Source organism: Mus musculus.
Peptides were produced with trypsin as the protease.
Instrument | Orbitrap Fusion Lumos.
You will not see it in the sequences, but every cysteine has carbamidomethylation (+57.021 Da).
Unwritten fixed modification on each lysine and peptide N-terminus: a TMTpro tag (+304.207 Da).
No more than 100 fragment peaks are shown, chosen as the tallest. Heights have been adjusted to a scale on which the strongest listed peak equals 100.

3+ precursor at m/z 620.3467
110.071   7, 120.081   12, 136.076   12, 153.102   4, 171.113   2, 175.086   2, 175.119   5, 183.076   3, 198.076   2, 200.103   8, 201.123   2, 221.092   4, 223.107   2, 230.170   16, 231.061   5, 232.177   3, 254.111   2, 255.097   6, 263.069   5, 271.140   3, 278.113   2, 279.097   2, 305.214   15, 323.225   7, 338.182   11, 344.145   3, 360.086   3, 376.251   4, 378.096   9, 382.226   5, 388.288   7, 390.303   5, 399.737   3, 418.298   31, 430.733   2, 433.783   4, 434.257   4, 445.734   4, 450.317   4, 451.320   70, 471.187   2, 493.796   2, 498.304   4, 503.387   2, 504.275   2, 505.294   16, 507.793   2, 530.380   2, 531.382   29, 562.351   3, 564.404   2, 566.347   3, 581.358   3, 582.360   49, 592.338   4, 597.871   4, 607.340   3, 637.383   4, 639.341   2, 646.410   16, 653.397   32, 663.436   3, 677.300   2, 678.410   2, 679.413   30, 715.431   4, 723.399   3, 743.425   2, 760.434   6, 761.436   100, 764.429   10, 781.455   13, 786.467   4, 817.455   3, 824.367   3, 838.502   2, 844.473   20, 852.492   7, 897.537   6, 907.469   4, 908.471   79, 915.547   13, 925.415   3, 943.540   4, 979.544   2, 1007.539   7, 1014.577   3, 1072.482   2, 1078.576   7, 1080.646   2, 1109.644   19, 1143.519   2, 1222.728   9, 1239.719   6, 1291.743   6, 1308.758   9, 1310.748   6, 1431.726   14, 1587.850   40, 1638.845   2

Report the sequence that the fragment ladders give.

The 3+ precursor ion, m/z 620.3467, has neutral mass 1858.018 Da.

Here is the y series, read from the C-terminus and starting from water plus a proton (19.018):
y1 451.320: +432.302 = K(+304.21)
y2 582.360: +131.040 = M
y3 653.397: +71.037 = A
y4 781.455: +128.058 = Q
y5 852.492: +71.037 = A
From the last y ion to the whole peptide (MH+): 1006.53 = an unassigned stretch

Series: b; read from: N-terminus; start: a proton (1.007):
b1 418.298: +417.291 = L/I with the terminal +304.21
b2 531.382: +113.084 = L/I
b3 646.410: +115.028 = D
b4 761.436: +115.026 = D
b5 908.471: +147.035 = M(+15.99)
b6 1007.539: +99.068 = V
b7 1078.576: +71.037 = A

The matched peptide reads LIDDM(+15.99)VAQAMK and has a calculated mass of 1858.019 Da. Telling L from I takes more than these masses.

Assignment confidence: firm
Annotation:
- 171.113: int(VA)
- 200.103: int(AQ)
- 231.061: int(DD)
- 263.069: int(DM(+15.99))
- 271.140: int(AQA)
- 305.214: cleaved tag
- 344.145: int(IDD)
- 378.096: int(DDM(+15.99))
- 390.303: a1+
- 418.298: b1+
- 451.320: y1+
- 503.387: a2+
- 531.382: b2+
- 582.360: y2+
- 646.410: b3+
- 653.397: y3+
- 743.425: b4-H2O+
- 761.436: b4+
- 764.429: y4-NH3+
- 781.455: y4+
- 844.473: b5-CH4SO+
- 852.492: y5+
- 908.471: b5+
- 943.540: b6-CH4SO+
- 979.544: a6+
- 1007.539: b6+
- 1014.577: b7-CH4SO+
- 1078.576: b7+